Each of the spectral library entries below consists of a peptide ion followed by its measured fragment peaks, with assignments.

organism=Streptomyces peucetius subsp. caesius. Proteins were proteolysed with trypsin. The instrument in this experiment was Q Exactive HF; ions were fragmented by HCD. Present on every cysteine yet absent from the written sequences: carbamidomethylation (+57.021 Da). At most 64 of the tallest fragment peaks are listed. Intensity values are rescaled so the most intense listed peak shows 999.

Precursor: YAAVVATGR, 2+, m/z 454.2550
- 928.911 (40)
- 744.435 (89) = y(8)
- 722.393 (68)
- 673.399 (352) = y(7)
- 651.353 (44)
- 635.315 (63)
- 602.360 (203) = y(6)
- 562.318 (79)
- 561.318 (58)
- 545.339 (65)
- 539.280 (49)
- 538.267 (82)
- 536.297 (50)
- 503.294 (700) = y(5)
- 464.785 (48)
- 451.232 (52)
- 446.272 (50)
- 421.220 (44)
- 419.240 (127)
- 409.231 (58)
- 405.221 (70)
- 404.226 (351) = y(4)
- 388.193 (65)
- 387.694 (53)
- 387.196 (49)
- 377.220 (80)
- 361.703 (58)
- 352.162 (73)
- 341.703 (89)
- 333.187 (67) = y(3)
- 316.161 (42) = y(3)-17
- 306.146 (330) = b(3)
- 301.508 (92)
- 272.172 (759)
- 261.125 (40)
- 255.146 (50)
- 242.150 (44) = int. AAV
- 237.135 (67)
- 235.107 (698) = b(2)
- 207.133 (44)
- 207.113 (672) = a(2)
- 199.109 (68)
- 185.129 (130)
- 175.119 (280) = y(1)
- 171.113 (107) = int. AV
- 158.092 (74) = y(1)-17
- 157.134 (173)
- 147.113 (91)
- 143.118 (201) = int. AV-28
- 136.088 (46)
- 136.076 (999) = Imm-Y
- 129.102 (323)
- 120.081 (177)
- 119.050 (40)
- 112.087 (43) = Imm-R-17
- 110.072 (287)
- 104.053 (68)
- 101.071 (118)
- 86.097 (319)
- 84.081 (184)
- 84.045 (117)
- 72.081 (248) = Imm-V
- 70.070 (49)
- 70.066 (495)
Confidence: 0.99

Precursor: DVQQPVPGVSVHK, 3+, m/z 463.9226
- 919.536 (72) = y(9)
- 742.395 (75)
- 723.417 (672) = y(7)
- 685.401 (72)
- 655.378 (61)
- 627.360 (457)
- 626.359 (109) = y(6)
- 595.319 (95)
- 577.308 (134) = int. PGVSVH
- 549.311 (69)
- 530.308 (78)
- 492.256 (81)
- 480.258 (55)
- 473.282 (62)
- 471.219 (99) = b(4)
- 470.272 (145) = y(4)
- 440.260 (60)
- 429.252 (58)
- 422.239 (68) = int. QPVP
- 374.218 (69)
- 362.211 (155) = y(7)(2+)
- 351.201 (253) = int. PVPG
- 343.162 (171) = b(3)
- 337.150 (81)
- 323.172 (87)
- 301.519 (70)
- 284.170 (201) = y(2)
- 284.103 (125)
- 266.161 (181) = y(2)-18
- 261.161 (56)
- 257.124 (213)
- 240.098 (119)
- 239.114 (172)
- 233.165 (160)
- 224.225 (215)
- 215.139 (56)
- 215.103 (241) = b(2)
- 214.098 (143)
- 211.119 (53)
- 204.135 (530)
- 201.124 (57)
- 197.129 (115)
- 187.108 (999) = a(2)
- 186.124 (115)
- 183.113 (54)
- 175.119 (149)
- 170.060 (123)
- 169.134 (476)
- 169.098 (71)
- 159.092 (204)
- 155.082 (65)
- 147.113 (130) = y(1)
- 146.093 (75)
- 142.087 (89)
- 130.087 (74) = y(1)-17
- 130.065 (66)
- 129.103 (306) = y(1)-18
- 129.066 (113)
- 127.087 (66)
- 120.081 (60)
- 112.087 (53)
- 110.072 (200) = Imm-H
- 102.056 (90)
- 101.071 (142) = Imm-Q
Confidence: 0.99

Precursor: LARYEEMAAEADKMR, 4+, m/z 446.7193
- 940.471 (113)
- 820.395 (137) = y(7)
- 780.333 (104)
- 779.423 (145)
- 762.384 (153) = b(6)
- 750.372 (236)
- 749.358 (239) = y(6)
- 747.388 (554)
- 714.899 (258)
- 706.375 (122)
- 687.420 (321)
- 679.346 (146)
- 660.356 (513)
- 658.863 (216)
- 658.356 (198)
- 649.297 (130)
- 633.336 (125) = b(5)
- 621.314 (138)
- 620.323 (306) = y(5)
- 600.845 (236)
- 561.289 (294)
- 549.284 (195) = y(4)
- 543.276 (112)
- 536.798 (99)
- 528.779 (99)
- 520.265 (125)
- 519.771 (109)
- 514.275 (131)
- 474.304 (433)
- 434.256 (245) = y(3)
- 432.246 (256)
- 427.210 (194)
- 423.770 (164)
- 410.704 (134) = y(7)(2+)
- 375.235 (999)
- 366.180 (126) = y(6)-18(2+)
- 361.028 (179)
- 360.029 (178)
- 359.028 (139)
- 301.498 (100)
- 262.141 (283)
- 245.125 (138)
- 244.133 (103) = b(4)-17(2+)
- 243.134 (263)
- 235.107 (213)
- 227.176 (236)
- 226.119 (116)
- 215.140 (494)
- 207.113 (440)
- 201.123 (142)
- 199.181 (941)
- 197.128 (171)
- 185.165 (120)
- 175.119 (886) = y(1)
- 171.149 (99)
- 171.113 (121)
- 162.091 (137)
- 158.093 (134) = y(1)-17
- 147.113 (174)
- 143.118 (139)
- 143.082 (175)
- 136.076 (164) = Imm-Y
- 130.087 (118)
- 129.102 (451)
Confidence: 0.99